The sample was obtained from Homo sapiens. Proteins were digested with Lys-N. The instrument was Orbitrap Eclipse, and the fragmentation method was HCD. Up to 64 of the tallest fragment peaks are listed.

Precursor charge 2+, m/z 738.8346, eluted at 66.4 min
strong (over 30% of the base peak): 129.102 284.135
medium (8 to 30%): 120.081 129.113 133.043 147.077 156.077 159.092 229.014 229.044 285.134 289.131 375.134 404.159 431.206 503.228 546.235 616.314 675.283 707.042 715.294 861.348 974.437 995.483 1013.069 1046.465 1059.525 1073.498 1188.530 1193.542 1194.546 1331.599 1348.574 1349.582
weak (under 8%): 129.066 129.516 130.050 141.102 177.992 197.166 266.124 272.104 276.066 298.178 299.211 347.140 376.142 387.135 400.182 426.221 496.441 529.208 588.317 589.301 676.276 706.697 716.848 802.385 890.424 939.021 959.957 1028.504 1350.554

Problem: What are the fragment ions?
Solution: 147.077 y1; 284.135 y2; 431.206 y3; 546.235 y4; 675.283 y5; 861.348 y6; 974.437 y7; 1073.498 y8; 1188.530 y9; 1348.574 y10; 289.131 b2; 404.159 b3; 503.228 b4; 616.314 b5; 802.385 b6; 1046.465 b8; 1193.542 b9; 129.066 y1-H2O; 130.050 y1-NH3; 266.124 y2-H2O; 529.208 y4-NH3; 272.104 b2-NH3; 387.135 b3-NH3; 588.317 a5; 276.066 C[Carbamidomethyl]D internal; 285.134 FH internal; 375.134 C[Carbamidomethyl]DV internal; 120.081 imm F; 133.043 imm C(cam); 159.092 imm W; 1349.582 y10 iso1

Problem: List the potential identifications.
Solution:
1. KC[Carbamidomethyl]DVLWEDFHQ: almost certain, 99%